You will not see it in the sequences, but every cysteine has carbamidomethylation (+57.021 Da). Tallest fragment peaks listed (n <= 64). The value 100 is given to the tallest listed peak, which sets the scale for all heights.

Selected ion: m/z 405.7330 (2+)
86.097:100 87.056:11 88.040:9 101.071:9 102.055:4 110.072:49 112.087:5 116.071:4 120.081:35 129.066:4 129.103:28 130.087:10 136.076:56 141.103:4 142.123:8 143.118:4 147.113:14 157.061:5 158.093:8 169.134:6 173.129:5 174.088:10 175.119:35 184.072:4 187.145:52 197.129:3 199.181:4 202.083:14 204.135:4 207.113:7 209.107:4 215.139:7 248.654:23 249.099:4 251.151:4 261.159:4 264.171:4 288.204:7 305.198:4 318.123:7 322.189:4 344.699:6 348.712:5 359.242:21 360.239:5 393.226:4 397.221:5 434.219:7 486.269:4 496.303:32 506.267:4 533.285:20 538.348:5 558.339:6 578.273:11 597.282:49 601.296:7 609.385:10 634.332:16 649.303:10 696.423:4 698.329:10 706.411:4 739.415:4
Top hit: NSLHALR
Match probability: 0.99
Mods: none; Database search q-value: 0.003; Protein match: Renin receptor (101742360, A0A8R2DM78); Protein's organism: Bombyx mori; Observed mass: 809.451 Da; Peptide ends: one end was not made by the enzyme
Ion assignments:
86.097 → immonium L/I
87.056 → a1
110.072 → immonium H
112.087 → immonium R-NH3
158.093 → y1-NH3
174.088 → a2
175.119 → y1
184.072 → b2-H2O
202.083 → b2
248.654 → y4(2+)
251.151 → int(LH)
288.204 → y2
305.198 → y5(2+)
322.189 → int(LHA)
348.712 → y6(2+)
359.242 → y3
397.221 → precursor-NH3(2+)
434.219 → b4-H2O
496.303 → y4
609.385 → y5
696.423 → y6

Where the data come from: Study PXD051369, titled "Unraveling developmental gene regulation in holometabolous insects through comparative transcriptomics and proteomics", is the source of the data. The biological material was derived from Bombyx mori. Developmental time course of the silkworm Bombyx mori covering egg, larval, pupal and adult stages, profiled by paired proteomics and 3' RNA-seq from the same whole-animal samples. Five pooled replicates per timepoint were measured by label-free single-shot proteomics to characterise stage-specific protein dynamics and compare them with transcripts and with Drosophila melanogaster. Cleaved with trypsin. Acquisition details: instrument Orbitrap Exploris 480, fragmentation HCD.